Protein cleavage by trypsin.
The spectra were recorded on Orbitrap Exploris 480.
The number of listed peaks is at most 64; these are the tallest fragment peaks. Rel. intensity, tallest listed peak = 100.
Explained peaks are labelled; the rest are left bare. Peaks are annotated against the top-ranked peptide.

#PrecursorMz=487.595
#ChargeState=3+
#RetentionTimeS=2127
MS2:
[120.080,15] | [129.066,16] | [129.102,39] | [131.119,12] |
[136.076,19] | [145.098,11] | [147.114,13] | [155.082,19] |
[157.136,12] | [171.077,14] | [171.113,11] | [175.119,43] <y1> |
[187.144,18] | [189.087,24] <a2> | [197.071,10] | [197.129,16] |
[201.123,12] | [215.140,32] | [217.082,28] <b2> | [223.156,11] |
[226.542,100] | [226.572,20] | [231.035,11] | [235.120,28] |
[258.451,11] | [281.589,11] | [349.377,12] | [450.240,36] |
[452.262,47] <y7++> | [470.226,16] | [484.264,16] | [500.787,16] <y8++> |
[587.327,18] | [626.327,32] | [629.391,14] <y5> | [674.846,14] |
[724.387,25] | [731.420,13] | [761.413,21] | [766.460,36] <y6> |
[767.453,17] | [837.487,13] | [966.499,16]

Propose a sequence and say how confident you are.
{"TDIMPHHEVLLR": "99%"}

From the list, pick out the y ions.
y1, y5, y6, y7 and y8.

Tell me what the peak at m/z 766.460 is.
What appears at m/z 766.460 is y6, namely the last 6 residues (HEVLLR), charge 1+.

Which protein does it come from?
serine--tRNA ligase (DAEQUDRAFT_759986, A0A165LF00, Daedalea quercina), residues 145 to 156 (not unique: other genes encoding it, 1).

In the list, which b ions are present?
b2.